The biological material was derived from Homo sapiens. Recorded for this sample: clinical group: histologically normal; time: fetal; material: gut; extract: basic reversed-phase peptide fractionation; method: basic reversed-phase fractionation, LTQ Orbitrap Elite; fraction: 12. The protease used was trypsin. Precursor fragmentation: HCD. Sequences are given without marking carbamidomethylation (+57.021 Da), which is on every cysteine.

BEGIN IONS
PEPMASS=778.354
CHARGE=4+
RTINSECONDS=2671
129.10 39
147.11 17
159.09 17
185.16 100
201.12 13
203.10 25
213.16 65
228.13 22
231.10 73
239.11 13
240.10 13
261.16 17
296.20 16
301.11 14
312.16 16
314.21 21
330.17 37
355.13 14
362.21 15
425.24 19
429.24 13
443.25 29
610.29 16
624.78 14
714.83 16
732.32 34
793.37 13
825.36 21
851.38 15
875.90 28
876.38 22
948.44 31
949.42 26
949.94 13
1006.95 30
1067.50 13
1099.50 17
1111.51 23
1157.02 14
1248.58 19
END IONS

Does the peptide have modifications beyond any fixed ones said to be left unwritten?
Yes, as follows: oxidation on M24.

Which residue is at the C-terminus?
It is lysine (K).

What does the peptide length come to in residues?
27 residues.

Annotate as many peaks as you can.
y1-H2O 129.10, y1 147.11, immonium W 159.09, a2 185.16, internal VT 201.12, internal TE-CO 203.10, b2 213.16, internal VQ 228.13, internal TE 231.10, internal HT 239.11, y2 261.16, b3-H2O 296.20, internal QDG 301.11, internal VTE-H2O 312.16, b3 314.21, internal VTE 330.17, y3 362.21, b4-H2O 425.24, internal VTEV 429.24, b4 443.25, y5 610.29, y11++ 624.78, y13++ 732.32, y14++ 825.36, y16++ 949.42

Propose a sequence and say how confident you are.
1. IVTEVQQDGQDFTWSQHYSGGHTM(+15.99)TNK (confident, 99%)

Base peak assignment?
The signal at m/z 185.16 is annotated a2: the first 2 residues (IV), charge 1+, minus CO.

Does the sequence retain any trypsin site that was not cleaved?
None.